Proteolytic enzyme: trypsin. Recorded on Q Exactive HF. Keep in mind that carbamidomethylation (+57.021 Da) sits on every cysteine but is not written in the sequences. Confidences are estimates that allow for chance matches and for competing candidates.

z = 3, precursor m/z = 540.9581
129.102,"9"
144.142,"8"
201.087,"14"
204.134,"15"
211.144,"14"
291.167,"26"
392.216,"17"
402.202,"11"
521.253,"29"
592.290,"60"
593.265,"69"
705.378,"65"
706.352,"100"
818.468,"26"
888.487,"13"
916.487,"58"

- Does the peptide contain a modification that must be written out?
  Nope.

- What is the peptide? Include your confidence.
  {"SFRSDLPLLAETSGK": "secure, 99%"}

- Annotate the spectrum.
  - y2, 204.13
- y3, 291.17
- y4, 392.22
- y5, 521.25
- y6, 592.29
- y7, 705.38
- y8, 818.47
- b5, 593.27
- b6, 706.35
- b7++, 402.20
- b8, 916.49
- y1-H2O, 129.10
- a8, 888.49
- int. AE, 201.09
- int. LP, 211.14

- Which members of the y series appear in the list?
  y2, y3, y4, y5, y6, y7 and y8.

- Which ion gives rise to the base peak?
  Ion b6 is the peak at m/z 706.352: the first 6 residues (SFRSDL), charge 1+.

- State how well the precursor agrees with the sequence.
  Calculated m/z 540.9579 implies an error of +0.4 ppm.

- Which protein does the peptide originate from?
  L-glutamate gamma-semialdehyde dehydrogenase (MLI01_22490, A0A4Y4BAM9, Microbacterium maritypicum), residues 713 to 727 (not unique: other genes encoding it, 3).